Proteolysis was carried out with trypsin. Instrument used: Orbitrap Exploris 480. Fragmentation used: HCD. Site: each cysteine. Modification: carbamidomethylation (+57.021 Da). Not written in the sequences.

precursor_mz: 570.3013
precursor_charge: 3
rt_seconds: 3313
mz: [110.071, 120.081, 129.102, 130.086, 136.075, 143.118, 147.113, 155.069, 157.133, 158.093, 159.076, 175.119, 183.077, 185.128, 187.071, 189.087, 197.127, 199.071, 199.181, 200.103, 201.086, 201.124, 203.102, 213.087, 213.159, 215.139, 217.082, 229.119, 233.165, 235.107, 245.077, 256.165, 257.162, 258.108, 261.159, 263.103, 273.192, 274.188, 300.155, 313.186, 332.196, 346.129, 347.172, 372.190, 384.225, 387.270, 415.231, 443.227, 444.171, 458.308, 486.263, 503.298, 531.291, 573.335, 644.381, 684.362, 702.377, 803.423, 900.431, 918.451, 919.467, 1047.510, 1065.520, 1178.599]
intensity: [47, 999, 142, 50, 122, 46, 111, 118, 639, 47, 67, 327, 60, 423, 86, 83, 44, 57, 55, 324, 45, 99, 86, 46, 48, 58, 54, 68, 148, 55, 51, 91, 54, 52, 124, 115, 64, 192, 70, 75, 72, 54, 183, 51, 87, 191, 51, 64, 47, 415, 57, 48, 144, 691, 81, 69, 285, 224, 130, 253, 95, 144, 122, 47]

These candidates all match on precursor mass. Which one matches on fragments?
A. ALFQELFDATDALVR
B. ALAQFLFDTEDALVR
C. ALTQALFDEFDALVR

B
Series b and y, matched ions: 8 for A, 15 for B and 6 for C.

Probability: 99%
Peaks accounted for: 120.081: F immonium, 157.133: a2, 158.093: y1-NH3, 159.076: DA-CO internal, 175.119: y1, 185.128: b2, 187.071: DA internal, 189.087: DT-CO internal, 199.071: DT-H2O internal, 200.103: AQ internal, 213.159: LV internal, 217.082: DT internal, 233.165: FL-CO internal, 235.107: FD-CO internal, 245.077: ED internal, 256.165: b3, 257.162: y2-NH3, 261.159: FL internal, 263.103: FD internal, 274.188: y2, 300.155: DAL internal, 313.186: LAQ internal, 347.172: AQF internal, 384.225: b4, 387.270: y3, 458.308: y4, 503.298: a5, 531.291: b5, 573.335: y5, 644.381: b6, 684.362: y6-H2O, 702.377: y6, 803.423: y7, 918.451: y8, 1047.510: y9-H2O, 1065.520: y9, 1178.599: y10